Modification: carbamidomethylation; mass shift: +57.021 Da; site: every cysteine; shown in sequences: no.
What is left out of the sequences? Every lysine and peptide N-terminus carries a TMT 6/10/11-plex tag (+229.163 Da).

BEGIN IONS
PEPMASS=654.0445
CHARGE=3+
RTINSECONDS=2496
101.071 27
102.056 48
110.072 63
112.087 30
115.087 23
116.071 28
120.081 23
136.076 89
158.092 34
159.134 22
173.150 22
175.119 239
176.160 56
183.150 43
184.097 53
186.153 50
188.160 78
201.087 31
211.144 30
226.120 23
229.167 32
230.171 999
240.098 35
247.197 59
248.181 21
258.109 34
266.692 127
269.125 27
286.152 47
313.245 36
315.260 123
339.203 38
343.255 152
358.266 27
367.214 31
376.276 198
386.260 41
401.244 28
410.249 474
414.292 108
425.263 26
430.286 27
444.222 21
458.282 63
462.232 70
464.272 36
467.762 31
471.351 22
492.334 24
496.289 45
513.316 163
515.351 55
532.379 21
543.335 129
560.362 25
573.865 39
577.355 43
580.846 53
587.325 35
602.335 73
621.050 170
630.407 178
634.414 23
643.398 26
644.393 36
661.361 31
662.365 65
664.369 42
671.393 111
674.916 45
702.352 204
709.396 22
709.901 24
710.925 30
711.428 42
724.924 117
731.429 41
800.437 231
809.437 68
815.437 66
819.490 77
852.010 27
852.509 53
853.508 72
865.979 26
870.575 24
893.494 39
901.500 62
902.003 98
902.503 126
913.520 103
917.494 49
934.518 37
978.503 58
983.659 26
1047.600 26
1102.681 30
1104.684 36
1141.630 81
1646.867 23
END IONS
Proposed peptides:
1) LAQEEETEKLRR	very likely
Modifications: only the fixed ones; Chemical formula: C78[13C]8H148N22[15N]2O27; Monoisotopic mass: 1959.1155 Da; Share of listed intensity explained: 30%; Bond coverage: 6 of 11; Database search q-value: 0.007; Measured neutral mass: 1959.112 Da
Ions assigned:
y1: 175.119
y9++: 709.901
y11++: 809.437
b1: 343.255
b2: 414.292
b4: 671.393
b5: 800.437
y1-NH3: 158.092
a1: 315.260
a4: 643.398
immonium Q: 101.071
immonium E: 102.056
immonium R-NH3: 112.087
cleaved tag: 230.171

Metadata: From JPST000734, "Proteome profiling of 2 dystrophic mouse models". The sample derives from Mus musculus. Conditions of this sample: strain: C57BL/6 background; material: tibialis anterior muscle; health: mixed: healthy and Duchenne muscular dystrophy models; time: 80 weeks of age; multiplexed genotypes: wild type, mdx, mdx52 (3 mice each); fraction: IEF fraction 61. The protease here was trypsin. MS instrument: Q Exactive | fragmentation: HCD.